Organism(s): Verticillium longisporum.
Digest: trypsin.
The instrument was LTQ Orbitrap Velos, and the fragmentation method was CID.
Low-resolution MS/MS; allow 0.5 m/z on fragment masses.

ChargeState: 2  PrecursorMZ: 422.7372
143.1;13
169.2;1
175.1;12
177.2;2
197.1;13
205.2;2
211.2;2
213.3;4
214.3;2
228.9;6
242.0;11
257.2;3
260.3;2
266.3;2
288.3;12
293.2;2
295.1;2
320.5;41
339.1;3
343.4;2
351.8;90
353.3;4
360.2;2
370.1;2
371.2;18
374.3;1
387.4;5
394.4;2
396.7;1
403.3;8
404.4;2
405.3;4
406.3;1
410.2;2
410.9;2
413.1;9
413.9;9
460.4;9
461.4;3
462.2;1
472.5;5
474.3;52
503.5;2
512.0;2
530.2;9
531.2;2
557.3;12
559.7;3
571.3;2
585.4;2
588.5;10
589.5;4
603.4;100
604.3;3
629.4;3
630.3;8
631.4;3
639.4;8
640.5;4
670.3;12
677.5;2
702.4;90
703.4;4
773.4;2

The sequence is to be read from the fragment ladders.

The precursor sits at m/z 422.7372 with charge 2+, so the neutral mass is 843.460 Da.

y ions read from the C-terminal end; the starting point is water plus a proton (19.018):
y1 175.1: +156.1 = R
y2 288.3: +113.2 = L/I
y3 474.3: +186.0 = W
y4 603.4: +129.1 = E
y5 702.4: +99.0 = V
Step from the final y ion to the whole peptide (MH+): 142.1 = possibly A + A

b ladder, starting at 1.007 for a proton, read from the N-terminus:
b2 143.1: +142.1 = possibly A + A
b3 242.0: +98.9 = V
b4 371.2: +129.2 = E
b5 557.3: +186.1 = W
b6 670.3: +113.0 = L/I
(MH+ - H2O) less the final b ion: 156.2 = R

Together the steps give {142.1}VEWLR, with each open stretch written as its mass. L is written for L/I.

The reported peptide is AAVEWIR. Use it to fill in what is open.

The gap of 142.1 is AA, calculated 142.074.
Its calculated mass is 843.460 Da, and the precursor gives 843.460.

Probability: 99%
Ions assigned: 143.1 (b2+), 175.1 (y1+), 242.0 (b3+), 288.3 (y2+), 351.8 (y5++), 371.2 (b4+), 474.3 (y3+), 557.3 (b5+), 603.4 (y4+), 604.3 (y4+ M+1), 670.3 (b6+), 702.4 (y5+), 703.4 (y5+ M+1)